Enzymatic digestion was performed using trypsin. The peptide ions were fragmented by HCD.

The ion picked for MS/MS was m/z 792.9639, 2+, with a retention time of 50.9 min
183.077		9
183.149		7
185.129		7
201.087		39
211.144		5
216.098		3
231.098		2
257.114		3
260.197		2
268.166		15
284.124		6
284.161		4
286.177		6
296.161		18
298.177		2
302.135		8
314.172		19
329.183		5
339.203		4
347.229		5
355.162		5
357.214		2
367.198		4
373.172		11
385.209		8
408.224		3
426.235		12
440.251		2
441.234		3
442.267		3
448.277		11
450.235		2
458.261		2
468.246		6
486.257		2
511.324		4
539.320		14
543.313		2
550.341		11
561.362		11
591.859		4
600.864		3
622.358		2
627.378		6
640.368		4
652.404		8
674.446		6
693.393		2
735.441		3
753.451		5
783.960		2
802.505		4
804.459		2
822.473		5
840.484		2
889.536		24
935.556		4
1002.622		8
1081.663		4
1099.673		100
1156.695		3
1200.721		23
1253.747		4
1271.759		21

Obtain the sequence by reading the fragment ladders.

With a charge of 2+, the precursor at m/z 792.9639 amounts to 1583.913 Da as a neutral molecule.

The y ladder begins at 19.018 (water plus a proton) and is read from the C-terminus:
y2 260.197: +241.179 = a gap (could be K + L/I, in either order)
y3 347.229: +87.032 = S
y4 448.277: +101.048 = T
y5 561.362: +113.085 = L/I
y6 674.446: +113.084 = L/I
y7 802.505: +128.059 = Q
y8 889.536: +87.031 = S
y9 1002.622: +113.086 = L/I
y10 1099.673: +97.051 = P
y11 1200.721: +101.048 = T
y12 1271.759: +71.038 = A
Last y ion to MH+: 313.16 = a gap of unknown composition

The b-ion series, read from the N-terminus, with a start of 1.007 (one proton):
b2 201.087: +200.080 = a gap (could be A + E, or C + P, in either order)
b3 314.172: +113.085 = L/I
b4 385.209: +71.037 = A
b5 486.257: +101.048 = T

From these steps alone: <gap 200.080>LATPLSQLLTS<gap 241.179>. Any L could be I.

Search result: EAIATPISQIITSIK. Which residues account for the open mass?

EA accounts for the 200.080 gap (calc. 200.080).
IK accounts for the 241.179 gap (calc. 241.179).
Calculated mass 1583.913 Da; observed 1583.913 Da.

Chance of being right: 99%
Explained peaks:
ion	m/z
b2-H2O	183.08
int. PI-CO	183.15
int. AI	185.13
b2	201.09
int. PI	211.14
int. SQ	216.10
y2	260.20
a3	286.18
b3-H2O	296.16
int. PIS	298.18
b3	314.17
int. ISQ	329.18
y3	347.23
a4	357.21
b4-H2O	367.20
b4	385.21
int. PISQ	426.24
int. ISQI	442.27
y4	448.28
a5	458.26
b5-H2O	468.25
b5	486.26
int. PISQI	539.32
y10++	550.34
y5	561.36
y11-H2O++	591.86
y11++	600.86
y12-H2O++	627.38
int. PISQII	652.40
y6	674.45
parent-H2O++	783.96
y7	802.51
y8	889.54
y9	1002.62
y10-H2O	1081.66
y10	1099.67
y11	1200.72
y12-H2O	1253.75
y12	1271.76